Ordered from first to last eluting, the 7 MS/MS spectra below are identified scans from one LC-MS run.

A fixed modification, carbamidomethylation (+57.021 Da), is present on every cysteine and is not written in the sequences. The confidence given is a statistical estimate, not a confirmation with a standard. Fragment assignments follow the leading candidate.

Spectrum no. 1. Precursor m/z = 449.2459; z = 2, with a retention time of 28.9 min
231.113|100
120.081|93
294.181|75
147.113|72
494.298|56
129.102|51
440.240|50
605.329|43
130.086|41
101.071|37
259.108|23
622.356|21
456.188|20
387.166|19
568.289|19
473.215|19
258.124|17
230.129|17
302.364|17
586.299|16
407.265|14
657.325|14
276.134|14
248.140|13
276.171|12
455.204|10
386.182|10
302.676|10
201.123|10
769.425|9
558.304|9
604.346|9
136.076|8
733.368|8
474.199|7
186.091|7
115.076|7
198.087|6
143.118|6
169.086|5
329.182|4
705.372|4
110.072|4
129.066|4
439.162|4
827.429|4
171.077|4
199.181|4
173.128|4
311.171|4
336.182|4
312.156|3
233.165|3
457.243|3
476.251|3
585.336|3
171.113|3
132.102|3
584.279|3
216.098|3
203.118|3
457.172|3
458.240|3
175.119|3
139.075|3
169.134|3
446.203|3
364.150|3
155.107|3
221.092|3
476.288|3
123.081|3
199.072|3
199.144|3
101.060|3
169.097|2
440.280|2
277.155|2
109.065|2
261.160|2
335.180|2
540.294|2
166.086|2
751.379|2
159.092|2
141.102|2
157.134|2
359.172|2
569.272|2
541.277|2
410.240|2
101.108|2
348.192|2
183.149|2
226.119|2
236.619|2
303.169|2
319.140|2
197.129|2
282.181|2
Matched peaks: a1 at 101.071 | Imm-K at 101.108 | Imm-F at 120.081 | y1-H2O at 129.102 | y1-NH3 at 130.086 | y1 at 147.113 | int(SL-CO) at 173.128 | int(QS-H2O) at 198.087 | int(SL) at 201.123 | int(QS) at 216.098 | int(LF-CO) at 233.165 | a2 at 248.140 | b2-H2O at 258.124 | b2-NH3 at 259.108 | int(LF) at 261.160 | b2 at 276.134 | y2-H2O at 276.171 | y2-NH3 at 277.155 | y2 at 294.181 | y5-H2O++ at 302.676 | y5-NH3++ at 303.169 | int(QSL-H2O) at 311.171 | int(QSL) at 329.182 | int(SLF) at 348.192 | b3-H2O at 386.182 | b3-NH3 at 387.166 | y3 at 407.265 | p-H2O++ at 440.240 | b4-H2O at 473.215 | b4-NH3 at 474.199 | int(FQSL) at 476.251 | y4-H2O at 476.288 | y4 at 494.298 | b5-H2O at 586.299 | y5-H2O at 604.346 | y5-NH3 at 605.329 | y5 at 622.356 | b6-H2O at 733.368 | b6 at 751.379 | y6 at 769.425
Plausible peptides:
* QFQSLFK (confidence 99%)
Bonds covered: 6 of 6
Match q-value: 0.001

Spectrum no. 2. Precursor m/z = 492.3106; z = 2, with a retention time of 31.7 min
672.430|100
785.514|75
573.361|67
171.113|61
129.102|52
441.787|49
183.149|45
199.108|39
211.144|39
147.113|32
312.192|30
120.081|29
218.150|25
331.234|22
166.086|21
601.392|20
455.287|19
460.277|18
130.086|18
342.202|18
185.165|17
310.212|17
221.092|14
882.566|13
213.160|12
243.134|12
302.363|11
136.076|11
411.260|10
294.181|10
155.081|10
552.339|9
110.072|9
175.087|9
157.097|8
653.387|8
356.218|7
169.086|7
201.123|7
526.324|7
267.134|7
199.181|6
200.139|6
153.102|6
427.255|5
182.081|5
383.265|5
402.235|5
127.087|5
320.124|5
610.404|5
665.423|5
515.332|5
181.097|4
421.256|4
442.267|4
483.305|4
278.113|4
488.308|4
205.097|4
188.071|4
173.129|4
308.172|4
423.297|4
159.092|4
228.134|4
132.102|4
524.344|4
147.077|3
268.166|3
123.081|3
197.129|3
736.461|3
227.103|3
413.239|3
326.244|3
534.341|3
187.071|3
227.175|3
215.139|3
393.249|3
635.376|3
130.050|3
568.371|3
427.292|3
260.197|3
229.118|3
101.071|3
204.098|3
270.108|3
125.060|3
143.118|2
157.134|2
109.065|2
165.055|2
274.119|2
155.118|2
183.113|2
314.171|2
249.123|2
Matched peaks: y1-H2O at 129.102 | y1-NH3 at 130.086 | y1 at 147.113 | a2 at 171.113 | b2-H2O at 181.097 | int(PL-CO) at 183.149 | int(LV-CO) at 185.165 | b2 at 199.108 | y2-H2O at 200.139 | y2-NH3 at 201.123 | int(PL) at 211.144 | int(LV) at 213.160 | int(IE-CO) at 215.139 | y2 at 218.150 | int(IE) at 243.134 | b3-H2O at 294.181 | int(PLV) at 310.212 | b3 at 312.192 | int(EIA) at 314.171 | int(LVI) at 326.244 | y3 at 331.234 | int(VIE) at 342.202 | int(IEI) at 356.218 | a4 at 383.265 | b4-H2O at 393.249 | b4 at 411.260 | int(PLVI) at 423.297 | int(IEIA) at 427.255 | y8++ at 441.787 | y4-H2O at 442.267 | int(LVIE) at 455.287 | y4 at 460.277 | p-H2O++ at 483.305 | b5 at 524.344 | int(PLVIE) at 552.339 | y5 at 573.361 | b6-H2O at 635.376 | b6 at 653.387 | int(PLVIEI) at 665.423 | y6 at 672.430 | y7 at 785.514 | y8 at 882.566
Plausible peptides:
* TPLVIEIAK (confidence 99%)
Bonds covered: 8 of 8
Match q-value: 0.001

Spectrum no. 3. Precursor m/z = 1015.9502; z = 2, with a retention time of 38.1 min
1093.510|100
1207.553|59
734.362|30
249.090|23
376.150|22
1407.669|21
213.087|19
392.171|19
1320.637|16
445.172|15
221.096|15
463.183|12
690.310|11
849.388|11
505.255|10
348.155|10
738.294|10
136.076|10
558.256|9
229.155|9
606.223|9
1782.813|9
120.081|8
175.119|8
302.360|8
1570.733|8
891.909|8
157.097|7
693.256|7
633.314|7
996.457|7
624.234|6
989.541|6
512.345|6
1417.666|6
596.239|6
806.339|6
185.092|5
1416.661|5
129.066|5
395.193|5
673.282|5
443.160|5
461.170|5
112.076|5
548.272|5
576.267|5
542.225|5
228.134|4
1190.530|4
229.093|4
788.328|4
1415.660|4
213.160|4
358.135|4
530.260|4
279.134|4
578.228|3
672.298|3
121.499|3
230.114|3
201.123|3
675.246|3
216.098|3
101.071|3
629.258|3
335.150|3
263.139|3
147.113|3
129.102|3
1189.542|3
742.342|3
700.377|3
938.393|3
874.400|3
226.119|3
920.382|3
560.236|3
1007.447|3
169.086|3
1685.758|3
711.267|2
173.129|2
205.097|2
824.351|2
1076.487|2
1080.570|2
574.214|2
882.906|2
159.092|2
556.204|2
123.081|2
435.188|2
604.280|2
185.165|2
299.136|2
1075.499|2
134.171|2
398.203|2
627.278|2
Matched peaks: Imm-Q at 101.071 | Imm-F at 120.081 | Imm-Y at 136.076 | int(SI-CO) at 173.129 | y1 at 175.119 | b2-CH4SO at 185.092 | int(SI) at 201.123 | int(PD) at 213.087 | a2 at 221.096 | int(IN) at 228.134 | int(TQ) at 230.114 | b2 at 249.090 | y2 at 335.150 | int(PDY) at 376.150 | y3 at 392.171 | b4-H2O at 443.160 | b4 at 461.170 | int(PDYS) at 463.183 | y4 at 505.255 | b5-CH4SO at 560.236 | int(PDYSI) at 576.267 | a5 at 596.239 | y10++ at 604.280 | b5-H2O at 606.223 | b5 at 624.234 | y5 at 633.314 | int(PDYSIN) at 690.310 | b6-H2O at 693.256 | b6 at 711.267 | y6 at 734.362 | b7-H2O at 806.339 | b7 at 824.351 | y7 at 849.388 | b8-CH4SO at 874.400 | y15-H2O++ at 882.906 | y15++ at 891.909 | b8-H2O at 920.382 | b8 at 938.393 | y8 at 996.457 | p-NH3++ at 1007.447 | y9-H2O at 1075.499 | y9-NH3 at 1076.487 | y9 at 1093.510 | y10-H2O at 1189.542 | y10-NH3 at 1190.530 | y10 at 1207.553 | y11 at 1320.637 | y12 at 1407.669 | y13 at 1570.733 | y14 at 1685.758 | y15 at 1782.813
Plausible peptides:
* M[Oxidation]TPDYSINPFDTQLGCR (confidence 99%)
Bonds covered: 15 of 16
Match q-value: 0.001

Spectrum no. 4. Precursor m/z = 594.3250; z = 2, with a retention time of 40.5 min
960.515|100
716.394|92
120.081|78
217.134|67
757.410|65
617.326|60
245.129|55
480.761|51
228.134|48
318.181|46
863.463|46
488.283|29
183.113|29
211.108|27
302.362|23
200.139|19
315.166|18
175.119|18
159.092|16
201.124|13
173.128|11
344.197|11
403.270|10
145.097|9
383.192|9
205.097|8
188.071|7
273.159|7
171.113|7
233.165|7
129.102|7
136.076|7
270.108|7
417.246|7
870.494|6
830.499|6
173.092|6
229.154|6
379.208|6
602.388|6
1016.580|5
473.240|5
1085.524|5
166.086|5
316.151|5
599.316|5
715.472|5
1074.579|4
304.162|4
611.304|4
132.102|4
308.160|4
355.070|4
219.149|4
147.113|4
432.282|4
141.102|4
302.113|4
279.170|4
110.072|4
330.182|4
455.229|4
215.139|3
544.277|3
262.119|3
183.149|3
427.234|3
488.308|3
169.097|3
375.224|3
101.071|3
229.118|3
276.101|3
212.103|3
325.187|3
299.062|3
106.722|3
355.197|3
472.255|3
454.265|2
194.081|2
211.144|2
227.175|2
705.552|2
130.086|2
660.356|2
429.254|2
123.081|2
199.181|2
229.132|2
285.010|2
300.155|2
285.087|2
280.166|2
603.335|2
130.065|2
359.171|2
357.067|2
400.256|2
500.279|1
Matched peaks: Imm-F at 120.081 | y1 at 175.119 | a2 at 200.139 | int(VE-CO) at 201.124 | b2-NH3 at 211.108 | int(NP) at 212.103 | int(PF-CO) at 217.134 | b2 at 228.134 | int(VE) at 229.118 | int(PF) at 245.129 | int(VEA) at 300.155 | y2 at 304.162 | b3-NH3 at 308.160 | b3 at 325.187 | int(PFV) at 344.197 | int(NPF) at 359.171 | y3 at 417.246 | b4-NH3 at 455.229 | b4 at 472.255 | int(PFVE) at 473.240 | y8++ at 480.761 | y4 at 488.283 | int(PFVEA) at 544.277 | y5-H2O at 599.316 | y5 at 617.326 | y6 at 716.394 | y7 at 863.463 | y8 at 960.515
Plausible peptides:
* LNPFVEALER (confidence 99%)
Bonds covered: 8 of 9
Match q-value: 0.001
Likely co-fragmented peptide: LGFLPGDLVEK (2+, m/z 594.34): y1 at 147.113 | b2 at 171.113 | b3 at 318.181 | y3 at 375.224 | y4 at 488.308 | y5 at 603.335 | y6 at 660.356 | y7 at 757.410 | y8 at 870.494 | y10 at 1074.579

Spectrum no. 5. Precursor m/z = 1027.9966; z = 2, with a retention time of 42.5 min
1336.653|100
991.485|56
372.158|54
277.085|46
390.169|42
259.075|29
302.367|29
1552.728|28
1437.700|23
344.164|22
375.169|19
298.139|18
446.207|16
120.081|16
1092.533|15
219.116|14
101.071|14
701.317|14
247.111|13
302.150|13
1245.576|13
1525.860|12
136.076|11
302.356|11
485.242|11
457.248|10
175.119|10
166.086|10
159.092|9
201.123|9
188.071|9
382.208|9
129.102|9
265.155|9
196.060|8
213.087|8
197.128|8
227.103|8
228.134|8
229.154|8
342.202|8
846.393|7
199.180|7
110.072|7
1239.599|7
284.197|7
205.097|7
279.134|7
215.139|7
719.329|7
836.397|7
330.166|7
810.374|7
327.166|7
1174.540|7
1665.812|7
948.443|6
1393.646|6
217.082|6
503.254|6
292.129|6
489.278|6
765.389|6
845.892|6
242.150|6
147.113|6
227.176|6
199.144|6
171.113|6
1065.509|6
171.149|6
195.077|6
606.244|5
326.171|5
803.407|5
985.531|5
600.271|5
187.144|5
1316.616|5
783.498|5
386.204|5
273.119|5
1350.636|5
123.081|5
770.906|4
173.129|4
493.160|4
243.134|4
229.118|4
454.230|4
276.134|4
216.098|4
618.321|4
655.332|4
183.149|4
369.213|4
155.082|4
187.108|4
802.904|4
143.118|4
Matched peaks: Imm-Q at 101.071 | Imm-F at 120.081 | y1 at 175.119 | int(SV) at 187.108 | int(II-CO) at 199.180 | int(ID-CO) at 201.123 | b2-CH4SO at 213.087 | int(QS) at 216.098 | int(DT) at 217.082 | int(PE) at 227.103 | int(II) at 227.176 | int(ID) at 229.118 | b2-H2O at 259.075 | b2 at 277.085 | b3-CH4SO at 326.171 | int(IDT) at 330.166 | int(IID) at 342.202 | b3-H2O at 372.158 | b3 at 390.169 | b4-H2O at 485.242 | y4 at 489.278 | b4 at 503.254 | b5-H2O at 600.271 | y5 at 618.321 | b6-CH4SO at 655.332 | b6-H2O at 701.317 | b6 at 719.329 | y6 at 765.389 | y8 at 991.485 | y9 at 1092.533 | y10 at 1239.599 | y11 at 1336.653 | y12 at 1437.700 | y13 at 1552.728 | y14 at 1665.812
Plausible peptides:
* EM[Oxidation]IIDTPFTPEFEQSVR (confidence 99%)
Bonds covered: 12 of 16
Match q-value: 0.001

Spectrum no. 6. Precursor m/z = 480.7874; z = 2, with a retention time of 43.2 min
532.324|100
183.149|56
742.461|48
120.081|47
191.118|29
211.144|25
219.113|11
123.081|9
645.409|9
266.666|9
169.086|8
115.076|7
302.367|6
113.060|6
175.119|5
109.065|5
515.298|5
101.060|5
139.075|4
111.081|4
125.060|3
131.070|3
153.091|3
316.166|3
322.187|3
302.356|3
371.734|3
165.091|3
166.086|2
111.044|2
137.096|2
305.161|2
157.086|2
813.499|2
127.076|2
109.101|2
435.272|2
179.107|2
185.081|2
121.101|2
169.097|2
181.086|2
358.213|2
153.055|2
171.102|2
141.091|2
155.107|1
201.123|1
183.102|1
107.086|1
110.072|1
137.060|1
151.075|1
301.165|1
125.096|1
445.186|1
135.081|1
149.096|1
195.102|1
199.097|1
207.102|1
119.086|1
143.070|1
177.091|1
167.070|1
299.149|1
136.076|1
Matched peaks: Imm-F at 120.081 | int(AP) at 169.097 | y1 at 175.119 | int(PL-CO) at 183.149 | a2 at 191.118 | int(PL) at 211.144 | b2 at 219.113 | y4++ at 266.666 | y2-NH3 at 305.161 | b3 at 316.166 | y2 at 322.187 | int(PIF) at 358.213 | y6++ at 371.734 | y3 at 435.272 | y4-NH3 at 515.298 | y4 at 532.324 | y5 at 645.409 | y6 at 742.461 | y7 at 813.499
Plausible peptides:
* FAPLPIFR (confidence 99%)
Bonds covered: 7 of 7
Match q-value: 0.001

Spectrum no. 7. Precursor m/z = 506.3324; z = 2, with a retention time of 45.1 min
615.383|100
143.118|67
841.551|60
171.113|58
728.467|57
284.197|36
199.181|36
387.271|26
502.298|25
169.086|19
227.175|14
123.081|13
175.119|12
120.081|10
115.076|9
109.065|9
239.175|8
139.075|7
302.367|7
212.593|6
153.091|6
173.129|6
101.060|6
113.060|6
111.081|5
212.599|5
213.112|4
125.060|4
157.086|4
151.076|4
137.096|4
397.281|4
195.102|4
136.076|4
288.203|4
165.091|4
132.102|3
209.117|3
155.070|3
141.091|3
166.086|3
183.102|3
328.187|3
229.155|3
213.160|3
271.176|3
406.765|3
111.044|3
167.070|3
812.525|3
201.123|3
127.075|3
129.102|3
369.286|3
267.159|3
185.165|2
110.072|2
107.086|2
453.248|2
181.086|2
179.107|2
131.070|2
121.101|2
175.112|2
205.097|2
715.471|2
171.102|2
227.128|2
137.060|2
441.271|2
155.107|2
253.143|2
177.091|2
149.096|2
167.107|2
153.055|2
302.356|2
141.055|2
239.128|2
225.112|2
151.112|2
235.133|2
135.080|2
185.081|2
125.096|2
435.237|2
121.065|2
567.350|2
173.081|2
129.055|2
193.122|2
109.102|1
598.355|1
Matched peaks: a2 at 143.118 | b2 at 171.113 | y1 at 175.119 | int(VL-CO) at 185.165 | int(LI-CO) at 199.181 | int(VL) at 213.160 | int(LI) at 227.175 | y2-NH3 at 271.176 | b3 at 284.197 | y2 at 288.203 | int(IDV) at 328.187 | a4 at 369.286 | y3 at 387.271 | b4 at 397.281 | int(IIDV) at 441.271 | y4 at 502.298 | y5-NH3 at 598.355 | y5 at 615.383 | y6 at 728.467 | y7 at 841.551
Plausible peptides:
* AVLIIDVLR (confidence 90%)
Bonds covered: 7 of 8

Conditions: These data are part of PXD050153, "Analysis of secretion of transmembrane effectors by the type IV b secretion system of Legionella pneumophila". Sample: Legionella pneumophila. Protein cleavage by trypsin. The peptide ions were fragmented by HCD; the mass spectrometer was Q Exactive.